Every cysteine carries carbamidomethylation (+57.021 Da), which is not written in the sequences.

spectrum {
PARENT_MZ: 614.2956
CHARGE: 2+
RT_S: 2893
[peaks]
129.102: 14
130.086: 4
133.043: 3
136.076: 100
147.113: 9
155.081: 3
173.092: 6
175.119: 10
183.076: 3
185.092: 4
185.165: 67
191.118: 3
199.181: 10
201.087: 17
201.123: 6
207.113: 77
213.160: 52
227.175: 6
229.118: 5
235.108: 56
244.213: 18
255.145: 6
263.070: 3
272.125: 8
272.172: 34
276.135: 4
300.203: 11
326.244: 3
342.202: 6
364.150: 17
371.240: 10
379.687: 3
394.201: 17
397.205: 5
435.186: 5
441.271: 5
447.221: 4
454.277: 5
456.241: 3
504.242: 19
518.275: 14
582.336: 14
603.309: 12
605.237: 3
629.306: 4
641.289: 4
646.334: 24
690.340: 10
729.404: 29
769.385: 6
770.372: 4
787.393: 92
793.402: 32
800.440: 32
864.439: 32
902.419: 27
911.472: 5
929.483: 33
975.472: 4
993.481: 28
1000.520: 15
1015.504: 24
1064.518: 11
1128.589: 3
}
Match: YAEAFQM[Oxidation]VPR (99%)
Elemental formula: C55H82N14O16S
Calculated mass: 1226.5754 Da
Mass error: +1.0 ppm
Explained intensity: 58%
Bonds covered: 9 of 9
Observed mass: 1226.577 Da
Peak assignments:
136.076 → immonium Y
173.092 → int AE-CO
175.119 → y(1)+
183.076 → int AE-H2O
201.087 → int AE
207.113 → a(2)+
235.108 → b(2)+
255.145 → y(2)-NH3+
272.125 → int AEA
272.172 → y(2)+
276.135 → int FQ
364.150 → b(3)+
371.240 → y(3)+
397.205 → y(6)++
435.186 → b(4)+
454.277 → y(4)-CH4SO+
518.275 → y(4)+
582.336 → y(5)-CH4SO+
629.306 → y(5)-NH3+
646.334 → y(5)+
729.404 → y(6)-CH4SO+
793.402 → y(6)+
800.440 → y(7)-CH4SO+
864.439 → y(7)+
929.483 → y(8)-CH4SO+
975.472 → y(8)-H2O+
993.481 → y(8)+
1000.520 → y(9)-CH4SO+
1064.518 → y(9)+
Looks chimeric with: VLLDPSVGGNEK [z=2] - y(1)+ 147.113, b(2)+ 213.160, b(3)+ 326.244, b(4)+ 441.271, y(4)+ 447.221, y(5)+ 504.242, y(6)+ 603.309, y(7)+ 690.340, y(8)+ 787.393, y(9)+ 902.419, y(10)+ 1015.504, y(11)+ 1128.589

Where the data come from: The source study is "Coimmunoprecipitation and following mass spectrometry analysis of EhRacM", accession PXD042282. The sample was prepared from Entamoeba histolytica HM-1:IMSS. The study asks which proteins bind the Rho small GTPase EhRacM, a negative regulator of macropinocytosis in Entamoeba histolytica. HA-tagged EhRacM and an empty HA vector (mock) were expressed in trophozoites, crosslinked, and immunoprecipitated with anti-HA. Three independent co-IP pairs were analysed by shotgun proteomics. DSP crosslinking, anti-HA agarose immunoprecipitation, HA-peptide elution; SP3 cleanup, reduction/alkylation, on-bead trypsin digestion; nanoLC C18 reverse-phase, Orbitrap Fusion Lumos DDA with HCD; Mascot/Scaffold search. Experimental condition: strain: HM-1:IMSS; material: trophozoites; genotype: HA-EhRacM overexpression; treatment: DSP crosslinking; medium: BIS medium; extract: anti-HA co-immunoprecipitation eluate. The digestion used trypsin. The instrument was Orbitrap Fusion Lumos.